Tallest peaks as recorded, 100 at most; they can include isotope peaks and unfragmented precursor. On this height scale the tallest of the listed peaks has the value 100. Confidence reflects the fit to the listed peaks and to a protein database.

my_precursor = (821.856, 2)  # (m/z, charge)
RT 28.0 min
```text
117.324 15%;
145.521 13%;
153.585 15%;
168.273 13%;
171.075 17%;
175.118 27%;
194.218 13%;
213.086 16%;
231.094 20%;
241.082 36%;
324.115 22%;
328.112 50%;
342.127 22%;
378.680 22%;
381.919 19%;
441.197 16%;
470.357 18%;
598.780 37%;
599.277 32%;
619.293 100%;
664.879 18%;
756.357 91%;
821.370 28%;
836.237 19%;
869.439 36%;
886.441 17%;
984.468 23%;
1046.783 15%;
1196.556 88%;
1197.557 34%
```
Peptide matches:
#1 EETSPDDIHGMNAAR, 0.90
Calculated monoisotopic mass: 1641.7053 Da | Matched intensity: 73% | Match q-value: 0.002 | Neutral mass: 1641.697 Da
Assigned peaks:
| m/z | ion |
|---|---|
| 619.293 | y6 |
| 756.357 | y7 |
| 1196.556 | y11 |
| 328.112 | internal PDD |
| 598.780 | y11++ |
| 241.082 | b2-H2O |
| 869.439 | y8 |
| 1197.557 | y11 isotope |
| 599.277 | y11++ isotope |
| 175.118 | y1 |
| 984.468 | y9 |
| 378.680 | y7++ |
| 342.127 | b3-H2O |
| 231.094 | a2 |
| 213.086 | internal PD |
| 441.197 | internal PDDI |

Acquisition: This one is from Nitrospira moscoviensis. Recorded for this sample: run type: fraction series; strain: M-1; genome: NZ_CP011801.1; material: cells; medium: NOB mineral salts medium with nitrite; setting: membrane bioreactor, steady state; extract: soluble protein fraction, high pH reversed-phase fractionated; fraction: high pH fraction 1. Proteolysis: trypsin. The measurements were made on Q Exactive.